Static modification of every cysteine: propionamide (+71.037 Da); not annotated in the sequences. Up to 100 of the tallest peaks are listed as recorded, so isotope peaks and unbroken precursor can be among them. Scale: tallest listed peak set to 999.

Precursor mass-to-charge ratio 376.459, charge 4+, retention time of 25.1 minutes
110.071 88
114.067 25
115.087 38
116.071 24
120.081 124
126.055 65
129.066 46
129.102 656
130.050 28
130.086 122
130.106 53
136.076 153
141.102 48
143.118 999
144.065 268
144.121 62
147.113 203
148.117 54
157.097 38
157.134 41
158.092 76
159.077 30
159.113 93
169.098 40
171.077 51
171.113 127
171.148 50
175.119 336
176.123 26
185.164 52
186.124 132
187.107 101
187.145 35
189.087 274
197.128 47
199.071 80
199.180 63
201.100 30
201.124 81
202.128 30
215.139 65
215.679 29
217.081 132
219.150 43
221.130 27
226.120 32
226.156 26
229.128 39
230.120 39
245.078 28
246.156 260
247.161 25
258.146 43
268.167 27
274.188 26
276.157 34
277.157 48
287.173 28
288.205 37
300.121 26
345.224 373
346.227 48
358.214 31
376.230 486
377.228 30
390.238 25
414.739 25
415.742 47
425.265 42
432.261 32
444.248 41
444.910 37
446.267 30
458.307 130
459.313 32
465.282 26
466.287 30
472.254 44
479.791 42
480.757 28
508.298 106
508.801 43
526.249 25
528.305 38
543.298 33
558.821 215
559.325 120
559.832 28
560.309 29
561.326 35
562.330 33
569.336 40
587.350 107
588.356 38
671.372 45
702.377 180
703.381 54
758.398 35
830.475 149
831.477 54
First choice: GLDTTGKKDELVAR, 99%
Mods: none; Calculated mass: 1501.8100 Da; From protein: SAP domain-containing protein (PANT1444_LOCUS2981, A0A7S0E3P0)
Ion assignments:
143.118: a2
345.224: y3
175.119: y1
189.087: DT-CO internal
246.156: y2
558.821: y10++
702.377: y6
830.475: y7
217.081: DT internal
186.124: GK internal
458.307: y4
171.113: b2
559.325: y10++ isotope
587.350: y5
508.298: y9++
199.071: DT-H2O internal
158.092: y1-NH3
144.121: a2 isotope
703.381: y6 isotope
831.477: y7 isotope
346.227: y3 isotope
415.742: y7++
508.801: y9++ isotope
258.146: a3
479.791: y8++
569.336: y5-H2O
229.128: y2-NH3
588.356: y5 isotope
444.910: y12+++
459.313: y4 isotope
159.077: TG internal
559.832: y10++ 2nd isotope
245.078: DE internal
287.173: TGK internal
176.123: y1 isotope
247.161: y2 isotope

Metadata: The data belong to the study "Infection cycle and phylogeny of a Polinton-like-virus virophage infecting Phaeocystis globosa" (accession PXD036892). Conditions of this sample: method: Q Exactive HF. Proteins were proteolysed with trypsin. Spectra were acquired by HCD fragmentation.